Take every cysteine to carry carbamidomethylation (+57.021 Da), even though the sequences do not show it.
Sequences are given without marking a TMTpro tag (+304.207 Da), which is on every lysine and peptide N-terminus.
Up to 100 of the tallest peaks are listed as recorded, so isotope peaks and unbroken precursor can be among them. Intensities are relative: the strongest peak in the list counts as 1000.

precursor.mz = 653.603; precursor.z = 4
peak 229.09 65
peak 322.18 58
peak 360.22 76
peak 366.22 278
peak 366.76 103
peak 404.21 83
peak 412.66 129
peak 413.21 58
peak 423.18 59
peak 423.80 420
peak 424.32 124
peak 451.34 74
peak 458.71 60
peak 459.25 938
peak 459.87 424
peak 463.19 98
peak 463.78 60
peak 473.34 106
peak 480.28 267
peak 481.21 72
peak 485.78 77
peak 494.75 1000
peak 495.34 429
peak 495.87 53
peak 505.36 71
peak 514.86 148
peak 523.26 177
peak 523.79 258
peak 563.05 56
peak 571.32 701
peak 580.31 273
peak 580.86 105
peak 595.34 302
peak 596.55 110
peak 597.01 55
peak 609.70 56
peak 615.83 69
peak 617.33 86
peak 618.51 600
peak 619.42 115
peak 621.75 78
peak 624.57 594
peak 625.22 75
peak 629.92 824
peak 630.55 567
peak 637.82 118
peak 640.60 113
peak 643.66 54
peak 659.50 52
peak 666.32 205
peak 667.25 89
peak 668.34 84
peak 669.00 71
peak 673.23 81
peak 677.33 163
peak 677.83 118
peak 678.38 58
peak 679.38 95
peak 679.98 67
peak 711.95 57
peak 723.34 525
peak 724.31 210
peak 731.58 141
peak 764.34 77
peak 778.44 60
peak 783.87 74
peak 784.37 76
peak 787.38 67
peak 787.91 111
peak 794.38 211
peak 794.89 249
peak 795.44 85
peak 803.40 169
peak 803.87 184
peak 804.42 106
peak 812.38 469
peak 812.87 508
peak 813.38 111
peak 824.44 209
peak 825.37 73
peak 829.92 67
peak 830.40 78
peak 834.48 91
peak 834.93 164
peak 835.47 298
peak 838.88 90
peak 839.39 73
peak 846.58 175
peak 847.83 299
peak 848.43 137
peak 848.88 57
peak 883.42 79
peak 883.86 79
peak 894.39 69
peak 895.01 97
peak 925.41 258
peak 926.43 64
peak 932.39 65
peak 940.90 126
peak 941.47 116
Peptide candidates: {"VTLLDAAGNVVDTLTTGADGTFR": "almost certain"}
Backbone bonds with an ion: 15 of 22
Marked peaks: 618.51 b3 | 723.34 y7 | 812.87 y16++ | 595.34 y5 | 480.28 y4 | 925.41 y9 | 724.31 y7 iso1 | 824.44 y8 | 666.32 y6 | 846.58 b5 | 677.33 y13++ | 731.58 b4 | 940.90 y19++ | 619.42 b3 iso1 | 679.38 b11++ | 667.25 y6 iso1 | 825.37 y8 iso1 | 481.21 y4 iso1 | 505.36 b2 | 926.43 y9 iso1 | 423.18 y3 | 322.18 y2

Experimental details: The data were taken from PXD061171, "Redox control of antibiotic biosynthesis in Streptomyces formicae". Material from Streptomyces formicae was analysed. Experimental condition: material: whole-cell biomass; medium: SFM agar; time: 5 days growth. Peptides were generated by digestion with trypsin. Fragment spectra were generated by CID and measured on Orbitrap Eclipse. Fragment masses are of low resolution, good to about 0.5 m/z.